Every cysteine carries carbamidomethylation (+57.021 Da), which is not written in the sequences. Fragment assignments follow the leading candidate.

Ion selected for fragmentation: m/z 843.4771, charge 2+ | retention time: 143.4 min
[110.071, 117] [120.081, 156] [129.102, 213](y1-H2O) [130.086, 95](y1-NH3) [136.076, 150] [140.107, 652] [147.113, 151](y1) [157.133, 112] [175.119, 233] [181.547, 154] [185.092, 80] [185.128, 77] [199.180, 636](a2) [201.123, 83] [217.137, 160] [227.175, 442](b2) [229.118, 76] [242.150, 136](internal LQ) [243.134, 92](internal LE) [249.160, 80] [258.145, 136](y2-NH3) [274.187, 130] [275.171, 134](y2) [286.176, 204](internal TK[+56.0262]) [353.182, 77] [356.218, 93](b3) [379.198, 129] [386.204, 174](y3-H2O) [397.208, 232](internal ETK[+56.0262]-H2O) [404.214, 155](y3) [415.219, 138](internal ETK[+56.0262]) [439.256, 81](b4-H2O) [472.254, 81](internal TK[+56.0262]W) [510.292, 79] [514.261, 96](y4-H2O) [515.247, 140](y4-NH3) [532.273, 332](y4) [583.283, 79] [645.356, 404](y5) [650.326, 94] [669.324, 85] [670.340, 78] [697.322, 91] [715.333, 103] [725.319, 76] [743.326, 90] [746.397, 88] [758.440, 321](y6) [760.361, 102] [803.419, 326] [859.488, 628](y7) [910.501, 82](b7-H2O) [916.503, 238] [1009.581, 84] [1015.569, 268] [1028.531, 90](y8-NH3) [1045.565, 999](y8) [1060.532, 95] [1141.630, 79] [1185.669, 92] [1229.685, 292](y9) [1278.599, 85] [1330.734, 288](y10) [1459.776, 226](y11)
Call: LLETK[+56.0262]WTLLQEQK, 0.90
Modifications: propionylation on K5; Chemical formula: C78H128N18O23; Calculated mass: 1684.9400 Da; Matched intensity: 60%; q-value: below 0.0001; Measured neutral mass: 1684.940 Da; Order not shown by the fragments: none

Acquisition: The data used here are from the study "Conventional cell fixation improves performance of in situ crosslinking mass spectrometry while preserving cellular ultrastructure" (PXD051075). Species listed for the study: Escherichia coli and Homo sapiens. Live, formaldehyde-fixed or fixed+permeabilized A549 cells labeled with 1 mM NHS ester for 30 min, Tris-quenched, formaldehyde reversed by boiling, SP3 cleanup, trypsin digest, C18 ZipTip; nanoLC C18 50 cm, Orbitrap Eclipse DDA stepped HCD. Digestion enzyme: trypsin. Recorded with HCD fragmentation (instrument: Orbitrap Eclipse).